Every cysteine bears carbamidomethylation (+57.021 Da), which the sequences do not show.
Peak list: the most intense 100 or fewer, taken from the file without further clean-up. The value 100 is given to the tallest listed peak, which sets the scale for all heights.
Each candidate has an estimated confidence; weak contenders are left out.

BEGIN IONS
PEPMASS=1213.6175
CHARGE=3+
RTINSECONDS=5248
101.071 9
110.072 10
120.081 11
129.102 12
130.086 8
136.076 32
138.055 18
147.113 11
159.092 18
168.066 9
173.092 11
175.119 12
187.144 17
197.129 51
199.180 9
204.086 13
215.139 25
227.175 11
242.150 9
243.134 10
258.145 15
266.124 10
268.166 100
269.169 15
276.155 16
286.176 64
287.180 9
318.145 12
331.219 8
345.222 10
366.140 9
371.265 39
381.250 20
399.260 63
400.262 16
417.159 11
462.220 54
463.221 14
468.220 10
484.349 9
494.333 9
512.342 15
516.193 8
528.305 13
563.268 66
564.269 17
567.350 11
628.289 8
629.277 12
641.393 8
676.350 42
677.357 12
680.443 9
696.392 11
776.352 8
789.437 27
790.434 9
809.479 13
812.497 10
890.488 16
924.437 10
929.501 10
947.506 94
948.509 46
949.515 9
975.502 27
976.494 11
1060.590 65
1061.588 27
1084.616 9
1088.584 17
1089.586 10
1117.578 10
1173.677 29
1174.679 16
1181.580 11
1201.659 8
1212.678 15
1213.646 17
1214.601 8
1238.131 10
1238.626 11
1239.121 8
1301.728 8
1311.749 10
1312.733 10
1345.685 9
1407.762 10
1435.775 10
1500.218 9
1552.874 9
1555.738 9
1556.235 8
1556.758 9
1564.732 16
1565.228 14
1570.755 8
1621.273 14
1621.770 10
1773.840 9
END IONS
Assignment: LTALIESVLT(+27.99)THQPTWDDCQQLLGTLLTGEEK (confidence 0.35); else LTALIESVLTT(+27.99)HQPTWDDCQQLLGTLLTGEEK (confidence 0.35); else LTALIESVLTTHQPT(+27.99)WDDCQQLLGTLLTGEEK (confidence 0.10); else anything else (confidence 0.20)
Localization is not certain.
Peak annotations, taking the likeliest candidate:
147.113 → y1+
276.155 → y2+
462.220 → y4+
563.268 → y5+
676.350 → y6+
789.437 → y7+
890.488 → y8+
947.506 → y9+
1060.590 → y10+
1173.677 → y11+
1301.728 → y12+
215.139 → b2+
286.176 → b3+
399.260 → b4+
512.342 → b5+
641.393 → b6+
1435.775 → b13+
129.102 → y1-H2O+
130.086 → y1-NH3+
258.145 → y2-H2O+
929.501 → y9-H2O+
1555.738 → y27-NH3++
197.129 → b2-H2O+
268.166 → b3-H2O+
381.250 → b4-H2O+
494.333 → b5-H2O+
809.479 → b8-H2O+
187.144 → a2+
371.265 → a4+
484.349 → a5+
173.092 → TA internal
199.180 → LI-CO internal
227.175 → LI internal
242.150 → QL internal
243.134 → IE internal
266.124 → HQ internal
417.159 → TGEE internal
101.071 → Q immonium
110.072 → H immonium
159.092 → W immonium
269.169 → b3-H2O+ isotope
287.180 → b3+ isotope
400.262 → b4+ isotope
463.221 → y4+ isotope
564.269 → y5+ isotope
677.357 → y6+ isotope
790.434 → y7+ isotope
948.509 → y9+ isotope
949.515 → y9+ 2nd isotope
1061.588 → y10+ isotope
1174.679 → y11+ isotope
1556.235 → y27-NH3++ isotope

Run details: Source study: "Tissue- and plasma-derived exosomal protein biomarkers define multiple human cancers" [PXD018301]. The study's record names Homo sapiens and Mus musculus. Sample details: strain: AsPC-1 (pancreatic cancer cell line); material: exosomes from cell culture supernatant; extract: sequential ultracentrifugation, tryptic digest. Peptides were produced with trypsin as the protease. Note that fragmentation was by HCD.